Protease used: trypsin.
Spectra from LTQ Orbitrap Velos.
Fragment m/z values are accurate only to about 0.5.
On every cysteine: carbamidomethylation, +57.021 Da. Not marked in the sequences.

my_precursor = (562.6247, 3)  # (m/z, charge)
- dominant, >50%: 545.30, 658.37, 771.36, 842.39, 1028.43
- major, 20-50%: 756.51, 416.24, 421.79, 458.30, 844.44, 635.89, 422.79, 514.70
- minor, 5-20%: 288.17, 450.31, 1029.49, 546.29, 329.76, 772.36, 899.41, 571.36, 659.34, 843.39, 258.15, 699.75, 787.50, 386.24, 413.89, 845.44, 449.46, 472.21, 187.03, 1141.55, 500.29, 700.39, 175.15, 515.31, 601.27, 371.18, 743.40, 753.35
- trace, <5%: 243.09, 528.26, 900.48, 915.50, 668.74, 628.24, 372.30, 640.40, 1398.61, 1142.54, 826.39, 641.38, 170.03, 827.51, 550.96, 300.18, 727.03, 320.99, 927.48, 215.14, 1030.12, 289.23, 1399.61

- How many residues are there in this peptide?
  Residue count: 13.

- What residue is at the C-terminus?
  R, arginine.

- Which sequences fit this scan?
  DWIENLEVDRLQR (very high, 99%)

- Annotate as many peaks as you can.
  175.15: y(1)+, 329.76: b(5)++, 386.24: b(6)++, 416.24: y(3)+, 458.30: y(7)++, 500.29: b(8)++, 514.70: y(8)++, 635.89: b(10)++, 640.40: b(5)-H2O+, 658.37: b(5)+, 659.34: b(5)+ M+1, 753.35: b(6)-H2O+, 756.51: b(12)++, 771.36: b(6)+, 772.36: b(6)+ M+1, 915.50: y(7)+, 1028.43: y(8)+, 1029.49: y(8)+ M+1